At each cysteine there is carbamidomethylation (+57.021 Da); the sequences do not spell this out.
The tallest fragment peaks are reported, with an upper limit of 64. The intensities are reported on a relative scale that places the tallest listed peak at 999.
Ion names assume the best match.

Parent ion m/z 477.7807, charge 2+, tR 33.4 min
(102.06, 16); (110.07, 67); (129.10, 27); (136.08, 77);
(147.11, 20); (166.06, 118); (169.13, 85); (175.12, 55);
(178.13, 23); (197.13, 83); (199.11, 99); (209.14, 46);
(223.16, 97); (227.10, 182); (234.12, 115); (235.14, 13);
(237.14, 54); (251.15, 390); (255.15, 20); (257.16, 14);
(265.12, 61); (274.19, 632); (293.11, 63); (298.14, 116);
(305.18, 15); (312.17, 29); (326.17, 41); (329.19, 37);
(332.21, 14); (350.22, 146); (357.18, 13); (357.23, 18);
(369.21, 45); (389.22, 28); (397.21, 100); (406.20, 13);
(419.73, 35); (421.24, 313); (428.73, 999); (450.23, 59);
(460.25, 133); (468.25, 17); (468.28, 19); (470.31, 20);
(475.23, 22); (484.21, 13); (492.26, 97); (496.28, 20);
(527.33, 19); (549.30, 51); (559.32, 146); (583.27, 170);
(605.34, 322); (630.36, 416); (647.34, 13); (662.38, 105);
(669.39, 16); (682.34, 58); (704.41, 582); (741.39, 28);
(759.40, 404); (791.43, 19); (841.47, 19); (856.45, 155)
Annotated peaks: 175.12: y(1) | 329.19: y(3) | 492.26: y(4) | 605.34: y(5) | 704.41: y(6) | 841.47: y(7) | 421.24: y(7)++ | 251.15: b(2) | 350.22: b(3) | 255.15: y(2)-NH3 | 312.17: y(3)-NH3 | 475.23: y(4)-NH3 | 332.21: b(3)-H2O | 223.16: a(2) | 110.07: imm(H) | 136.08: imm(Y)
Peptide call: LHVLYGPR (99%)
Formula: C45H71N13O10
Monoisotopic mass: 953.5447 Da
Explained intensity: 32%
Backbone bonds with an ion: 6 of 7
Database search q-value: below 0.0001
Species: Cricetulus griseus
Apparently also in the isolation window: VPEAVADVR, charge 2, m/z 478.27; its peaks: 197.13: b(2) | 274.19: y(2) | 326.17: b(3) | 389.22: y(3) | 397.21: b(4) | 460.25: y(4) | 496.28: b(5) | 559.32: y(5) | 630.36: y(6) | 682.34: b(7) | 759.40: y(7) | 856.45: y(8)

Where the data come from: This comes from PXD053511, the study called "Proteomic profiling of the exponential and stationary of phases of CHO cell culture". Species: Cricetulus griseus. The sample: strain: CHO-K1GS (non-antibody producing); material: cell pellet; medium: CD FortiCHO with 4 mM L-glutamine; treatment: cycloheximide before harvest; dose: 100 µg/ml for 5 min; time: 96 h (exponential phase). The proteins were cleaved with trypsin. Instrument: Orbitrap Eclipse (fragmentation by HCD).